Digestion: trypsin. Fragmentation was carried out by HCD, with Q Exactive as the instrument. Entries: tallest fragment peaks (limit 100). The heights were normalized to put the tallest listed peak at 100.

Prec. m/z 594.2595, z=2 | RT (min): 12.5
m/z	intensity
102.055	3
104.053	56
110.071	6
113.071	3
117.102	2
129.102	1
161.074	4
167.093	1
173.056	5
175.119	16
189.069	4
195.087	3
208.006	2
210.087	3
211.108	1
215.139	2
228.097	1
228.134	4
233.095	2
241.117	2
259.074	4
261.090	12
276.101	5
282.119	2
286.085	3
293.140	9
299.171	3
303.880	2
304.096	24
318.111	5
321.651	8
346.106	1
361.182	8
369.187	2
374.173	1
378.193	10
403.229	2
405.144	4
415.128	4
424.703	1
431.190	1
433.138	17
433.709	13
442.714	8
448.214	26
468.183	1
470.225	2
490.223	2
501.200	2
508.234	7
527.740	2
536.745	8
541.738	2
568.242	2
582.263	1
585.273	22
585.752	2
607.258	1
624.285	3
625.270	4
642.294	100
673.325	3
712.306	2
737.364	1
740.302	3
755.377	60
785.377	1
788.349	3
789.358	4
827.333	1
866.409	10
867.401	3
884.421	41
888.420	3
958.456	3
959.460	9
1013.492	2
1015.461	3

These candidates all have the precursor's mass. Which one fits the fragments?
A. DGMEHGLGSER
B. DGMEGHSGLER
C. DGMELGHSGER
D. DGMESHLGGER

C

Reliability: 0.99
Annotation:
m/z 102.055: E immonium
m/z 104.053: M immonium
m/z 110.071: H immonium
m/z 161.074: int GM-CO
m/z 167.093: int GH-CO
m/z 173.056: b2+
m/z 175.119: y1+
m/z 189.069: int GM
m/z 195.087: int GH
m/z 233.095: int ME-CO
m/z 261.090: int ME
m/z 276.101: a3+
m/z 282.119: int GHS
m/z 286.085: b3-H2O+
m/z 293.140: y5++
m/z 304.096: b3+
m/z 318.111: int GME
m/z 321.651: y6++
m/z 361.182: y3+
m/z 369.187: y7-H2O++
m/z 374.173: int MEL
m/z 378.193: y7++
m/z 405.144: a4+
m/z 415.128: b4-H2O+
m/z 431.190: y4-NH3+
m/z 433.138: b4+
m/z 433.709: y8-H2O++
m/z 442.714: y8++
m/z 448.214: y4+
m/z 508.234: y9++
m/z 527.740: y10-H2O++
m/z 536.745: y10++
m/z 568.242: y5-NH3+
m/z 585.273: y5+
m/z 624.285: y6-H2O+
m/z 625.270: y6-NH3+
m/z 642.294: y6+
m/z 712.306: a7+
m/z 737.364: y7-H2O+
m/z 740.302: b7+
m/z 755.377: y7+
m/z 827.333: b8+
m/z 866.409: y8-H2O+
m/z 867.401: y8-NH3+
m/z 884.421: y8+
m/z 1015.461: y9+